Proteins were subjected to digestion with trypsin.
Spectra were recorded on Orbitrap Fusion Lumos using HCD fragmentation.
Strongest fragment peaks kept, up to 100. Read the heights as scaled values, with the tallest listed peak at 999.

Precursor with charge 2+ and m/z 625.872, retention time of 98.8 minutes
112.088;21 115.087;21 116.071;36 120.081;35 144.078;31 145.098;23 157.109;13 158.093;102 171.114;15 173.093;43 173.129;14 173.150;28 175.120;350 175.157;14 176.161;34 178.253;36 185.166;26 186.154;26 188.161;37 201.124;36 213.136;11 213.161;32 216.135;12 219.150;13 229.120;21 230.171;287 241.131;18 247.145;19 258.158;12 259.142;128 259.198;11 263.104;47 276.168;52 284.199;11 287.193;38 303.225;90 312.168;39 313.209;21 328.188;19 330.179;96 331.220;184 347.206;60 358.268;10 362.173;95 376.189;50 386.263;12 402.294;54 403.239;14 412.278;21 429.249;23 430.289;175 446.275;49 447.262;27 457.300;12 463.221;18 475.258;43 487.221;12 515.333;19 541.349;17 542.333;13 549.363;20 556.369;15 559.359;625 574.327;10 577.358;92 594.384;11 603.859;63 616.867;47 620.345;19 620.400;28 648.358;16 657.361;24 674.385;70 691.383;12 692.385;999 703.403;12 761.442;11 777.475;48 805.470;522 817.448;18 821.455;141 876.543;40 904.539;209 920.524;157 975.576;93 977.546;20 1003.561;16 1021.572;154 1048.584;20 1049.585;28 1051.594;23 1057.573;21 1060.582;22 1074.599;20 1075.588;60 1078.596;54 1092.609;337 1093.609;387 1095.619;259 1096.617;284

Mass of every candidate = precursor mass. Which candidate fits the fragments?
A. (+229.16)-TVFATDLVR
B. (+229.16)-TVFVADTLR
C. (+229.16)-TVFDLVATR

Choose C, (+229.16)-TVFDLVATR. Matched ions (b and y): 8 for A, 7 for B and 15 for C.

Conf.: almost certain, 99%
Labelled peaks:
| m/z | ion |
|---|---|
| 112.088 | imm. R-NH3 |
| 120.081 | imm. F |
| 145.098 | AT-CO internal |
| 157.109 | y1-H2O |
| 158.093 | y1-NH3 |
| 171.114 | VA internal |
| 173.093 | AT internal |
| 175.120 | y1 |
| 185.166 | LV-CO internal |
| 201.124 | DL-CO internal |
| 213.161 | LV internal |
| 219.150 | VF-CO internal |
| 229.120 | DL internal |
| 230.171 | tag ion |
| 247.145 | VF internal |
| 258.158 | y2-H2O |
| 259.142 | y2-NH3 |
| 263.104 | FD internal |
| 276.168 | y2 |
| 284.199 | LVA internal |
| 303.225 | a1 |
| 328.188 | DLV internal |
| 330.179 | y3-NH3 |
| 331.220 | b1 |
| 347.206 | y3 |
| 362.173 | VFD internal |
| 376.189 | FDL internal |
| 402.294 | a2 |
| 412.278 | b2-H2O |
| 429.249 | y4-NH3 |
| 430.289 | b2 |
| 446.275 | y4 |
| 475.258 | VFDL internal |
| 541.349 | y5-H2O |
| 542.333 | y5-NH3 |
| 549.363 | a3 |
| 559.359 | y5 |
| 577.358 | b3 |
| 616.867 | parent-H2O^2+ |
| 657.361 | y6-NH3 |
| 674.385 | y6 |
| 692.385 | b4 |
| 777.475 | a5 |
| 805.470 | b5 |
| 821.455 | y7 |
| 876.543 | a6 |
| 904.539 | b6 |
| 920.524 | y8 |
| 975.576 | b7 |